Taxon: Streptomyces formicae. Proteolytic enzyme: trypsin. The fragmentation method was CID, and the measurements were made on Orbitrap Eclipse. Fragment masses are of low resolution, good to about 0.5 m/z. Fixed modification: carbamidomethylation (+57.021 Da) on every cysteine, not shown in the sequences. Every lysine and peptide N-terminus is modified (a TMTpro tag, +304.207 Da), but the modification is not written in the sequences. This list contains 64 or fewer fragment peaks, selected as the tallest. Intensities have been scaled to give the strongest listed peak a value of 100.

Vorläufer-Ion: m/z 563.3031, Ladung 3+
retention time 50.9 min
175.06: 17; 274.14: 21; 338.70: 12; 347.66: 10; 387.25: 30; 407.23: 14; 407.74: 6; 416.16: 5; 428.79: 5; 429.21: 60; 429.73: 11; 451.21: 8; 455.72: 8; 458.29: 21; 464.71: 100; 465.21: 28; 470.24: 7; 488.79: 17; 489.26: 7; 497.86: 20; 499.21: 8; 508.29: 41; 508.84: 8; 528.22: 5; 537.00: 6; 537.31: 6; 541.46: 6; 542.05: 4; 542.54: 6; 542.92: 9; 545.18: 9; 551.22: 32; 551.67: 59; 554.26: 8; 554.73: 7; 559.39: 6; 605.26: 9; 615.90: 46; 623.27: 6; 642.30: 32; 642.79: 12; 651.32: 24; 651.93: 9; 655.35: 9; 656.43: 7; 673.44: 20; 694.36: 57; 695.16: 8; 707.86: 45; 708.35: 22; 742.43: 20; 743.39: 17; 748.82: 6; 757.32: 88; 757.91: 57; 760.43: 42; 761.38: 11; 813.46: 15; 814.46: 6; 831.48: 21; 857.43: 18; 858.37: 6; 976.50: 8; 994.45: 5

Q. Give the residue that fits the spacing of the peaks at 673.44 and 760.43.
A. The distance between the peaks is 86.99, which fits the residue mass of serine (S), 87.03.

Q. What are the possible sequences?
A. GSSSAYASNTALVR 0.99

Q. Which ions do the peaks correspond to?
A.
- 175.06: y1
- 274.14: y2
- 387.25: y3
- 458.29: y4
- 559.39: y5
- 673.44: y6
- 760.43: y7
- 831.48: y8
- 416.16: y8(2+)
- 994.45: y9
- 497.86: y9(2+)
- 623.27: b4
- 694.36: b5
- 347.66: b5(2+)
- 857.43: b6
- 429.21: b6(2+)
- 464.71: b7(2+)
- 615.90: b10(2+)
- 651.32: b11(2+)
- 707.86: b12(2+)
- 757.32: b13(2+)
- 742.43: y7-18
- 813.46: y8-18
- 407.23: y8-18(2+)
- 976.50: y9-18
- 488.79: y9-18(2+)
- 605.26: b4-18
- 455.72: b7-18(2+)
- 499.21: b8-18(2+)
- 642.30: b11-18(2+)
- 508.29: a3 or b8(2+)
- 761.38: y7 M+1
- 858.37: b6 M+1

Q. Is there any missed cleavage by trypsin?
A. Zero.

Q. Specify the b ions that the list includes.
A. b4, b5, b6, b7, b10, b11, b12 and b13.